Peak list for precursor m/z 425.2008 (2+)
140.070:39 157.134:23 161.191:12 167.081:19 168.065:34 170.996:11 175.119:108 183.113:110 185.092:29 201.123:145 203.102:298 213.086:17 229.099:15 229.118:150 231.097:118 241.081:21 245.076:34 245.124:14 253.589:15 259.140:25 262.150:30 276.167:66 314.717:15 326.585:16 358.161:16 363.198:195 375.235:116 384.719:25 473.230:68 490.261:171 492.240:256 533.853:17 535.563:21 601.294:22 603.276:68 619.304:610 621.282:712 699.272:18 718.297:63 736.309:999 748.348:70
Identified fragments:
175.119  y1
262.150  y2
363.198  y3
492.240  y4
621.282  y5
736.309  y6
229.118  b2
358.161  b3
245.124  y2-NH3
603.276  y5-H2O
718.297  y6-H2O
201.123  a2
203.102  ET-CO internal
213.086  ET-H2O internal
231.097  ET internal
245.076  DE internal
Suggested sequence: LDEETSR, probability 0.99
PTMs: none | Chemical formula: C33H56N10O16 | Theoretical neutral mass: 848.3876 Da | Error: -0.6 ppm | Protein match: Plectin (PLEC, Q15149) | Protein positions: 3300-3306 | Observed mass: 848.387 Da

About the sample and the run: Sample origin: Homo sapiens. Doxycycline-induced IRE1-FLAG pulldown with anti-FLAG on streptavidin beads, on-bead trypsin digestion, Q Exactive Orbitrap LC-MS, label-free quantification. Conditions of this sample: strain: LS174T; material: colon epithelial cell line. Protease: trypsin. The mass spectrometer was Q Exactive. Peaks come from MaxQuant's processed lists, in which most multiply charged fragments are given as 1+.